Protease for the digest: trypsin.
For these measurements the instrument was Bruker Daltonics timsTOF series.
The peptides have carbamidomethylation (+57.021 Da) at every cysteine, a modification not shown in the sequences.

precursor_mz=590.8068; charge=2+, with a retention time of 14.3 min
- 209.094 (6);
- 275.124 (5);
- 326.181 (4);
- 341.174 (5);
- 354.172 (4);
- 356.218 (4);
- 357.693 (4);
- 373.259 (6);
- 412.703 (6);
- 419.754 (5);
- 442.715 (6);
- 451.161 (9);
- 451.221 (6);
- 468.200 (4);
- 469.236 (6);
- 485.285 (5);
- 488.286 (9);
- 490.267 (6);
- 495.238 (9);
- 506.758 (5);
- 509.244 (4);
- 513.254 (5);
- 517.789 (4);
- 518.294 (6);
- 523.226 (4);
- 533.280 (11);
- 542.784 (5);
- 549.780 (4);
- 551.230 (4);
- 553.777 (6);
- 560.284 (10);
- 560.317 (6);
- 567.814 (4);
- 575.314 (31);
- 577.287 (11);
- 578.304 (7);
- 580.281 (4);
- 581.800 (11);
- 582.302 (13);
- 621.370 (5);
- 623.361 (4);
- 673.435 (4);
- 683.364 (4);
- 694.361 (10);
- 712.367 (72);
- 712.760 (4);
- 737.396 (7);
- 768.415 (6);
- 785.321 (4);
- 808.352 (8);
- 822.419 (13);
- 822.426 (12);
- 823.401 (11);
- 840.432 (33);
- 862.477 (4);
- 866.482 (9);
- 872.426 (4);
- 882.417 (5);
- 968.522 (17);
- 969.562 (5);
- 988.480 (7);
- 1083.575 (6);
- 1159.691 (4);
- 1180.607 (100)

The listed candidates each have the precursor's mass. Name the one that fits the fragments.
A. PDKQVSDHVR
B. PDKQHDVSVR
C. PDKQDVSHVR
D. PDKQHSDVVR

Option D: PDKQHSDVVR. The number of matched b and y ions is 5 for A, 6 for B, 5 for C and 9 for D.

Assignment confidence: 0.99
Annotated peaks: {"y3": 373.259, "b4-18": 451.221, "b4": 469.236, "y4": 488.286, "b9-17^2": 495.238, "internal DKQH": 509.244, "y9-18^2": 533.280, "y5": 575.314, "p-18^2": 581.800, "p-17^2": 582.302, "y6-18": 694.361, "y6": 712.367, "b7": 808.352, "y7-18": 822.419, "y7-17": 823.401, "y7": 840.432, "y8": 968.522, "b9-18": 988.480, "y9": 1083.575, "p": 1180.607}